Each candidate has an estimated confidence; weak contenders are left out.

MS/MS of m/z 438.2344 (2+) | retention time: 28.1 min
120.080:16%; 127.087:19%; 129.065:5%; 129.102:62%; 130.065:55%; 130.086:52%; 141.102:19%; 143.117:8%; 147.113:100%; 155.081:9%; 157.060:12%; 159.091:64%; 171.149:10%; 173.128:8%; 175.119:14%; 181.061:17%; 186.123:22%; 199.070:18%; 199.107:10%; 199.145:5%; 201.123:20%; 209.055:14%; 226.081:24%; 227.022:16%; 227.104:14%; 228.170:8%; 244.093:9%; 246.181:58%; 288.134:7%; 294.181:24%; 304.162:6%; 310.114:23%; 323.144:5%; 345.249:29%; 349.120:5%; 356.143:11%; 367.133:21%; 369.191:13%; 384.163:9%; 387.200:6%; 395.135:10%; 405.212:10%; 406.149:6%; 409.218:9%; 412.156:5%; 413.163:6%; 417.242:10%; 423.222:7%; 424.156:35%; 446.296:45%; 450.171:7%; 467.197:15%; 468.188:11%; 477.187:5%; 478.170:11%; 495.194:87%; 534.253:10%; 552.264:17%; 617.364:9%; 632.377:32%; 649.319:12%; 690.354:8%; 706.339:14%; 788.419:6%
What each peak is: 147.113 = y1+ +K | 246.181 = y2+ +V | 345.249 = y3+ +V | 446.296 = y4+ +T | 632.377 = y5+ +W | 244.093 = b2+ +EN | 129.102 = y1-H2O+ | 130.086 = y1-NH3+ | 228.170 = y2-H2O+ | 226.081 = b2-H2O+ | 369.191 = internal-WTV-H2O | 387.200 = internal-WTV | 159.091 = imm. W
Putative peptide: ENWTVVK - 99%
Calculated mass: 874.4549 Da | Precursor error: -0.7 ppm | Taxon: Homo sapiens | Order taken from the database: E1-N2

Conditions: Species of origin: Homo sapiens. Host proteins taking part in repair of hepatitis B virus relaxed circular DNA into cccDNA were sought with an in vitro repair system. Streptavidin beads carrying biotinylated HBV rcDNA, or beads without rcDNA as control, were incubated with HepG2-NTCP-K7 cell extract, and the bound proteins were identified by mass spectrometry. The sample: strain: HepG2-NTCP-K7; material: cell extract; time: 5 min; extract: streptavidin bead pull-down, urea elution. Proteolysis: trypsin. Instrument and fragmentation method: Orbitrap Exploris 480, HCD.